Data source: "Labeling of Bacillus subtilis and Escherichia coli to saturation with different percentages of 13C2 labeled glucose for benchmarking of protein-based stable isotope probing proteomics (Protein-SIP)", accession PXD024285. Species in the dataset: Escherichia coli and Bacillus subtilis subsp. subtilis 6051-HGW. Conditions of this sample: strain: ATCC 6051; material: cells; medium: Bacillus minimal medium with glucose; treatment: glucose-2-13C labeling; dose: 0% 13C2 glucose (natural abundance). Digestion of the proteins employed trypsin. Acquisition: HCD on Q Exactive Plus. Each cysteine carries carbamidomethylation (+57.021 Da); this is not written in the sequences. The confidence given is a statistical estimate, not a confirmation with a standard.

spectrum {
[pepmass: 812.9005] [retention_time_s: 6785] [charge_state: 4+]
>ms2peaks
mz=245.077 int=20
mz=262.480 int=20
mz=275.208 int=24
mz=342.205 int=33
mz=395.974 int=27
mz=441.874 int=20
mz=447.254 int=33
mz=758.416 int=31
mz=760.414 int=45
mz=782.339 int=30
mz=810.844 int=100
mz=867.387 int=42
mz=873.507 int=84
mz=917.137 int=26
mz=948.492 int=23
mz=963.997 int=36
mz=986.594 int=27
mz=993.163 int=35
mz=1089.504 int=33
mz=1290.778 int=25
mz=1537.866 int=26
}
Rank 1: GDVDIDDHHTTEDIGICLGQALLEALGDKK (prob. 90%)
Error: +1.9 ppm | Share of listed intensity explained: 67% | Backbone bonds with an ion: 10 of 29 | Source protein: Imidazoleglycerol-phosphate dehydratase (hisB, O34683) | Protein positions: 57-86
Peak labels: 810.844 b15++; 873.507 y8; 760.414 y7; 867.387 b16++; 993.163 y27+++; 447.254 y4; 758.416 y14++; 782.339 b14++; 986.594 y9; 917.137 y25+++; 275.208 y2; 245.077 int ED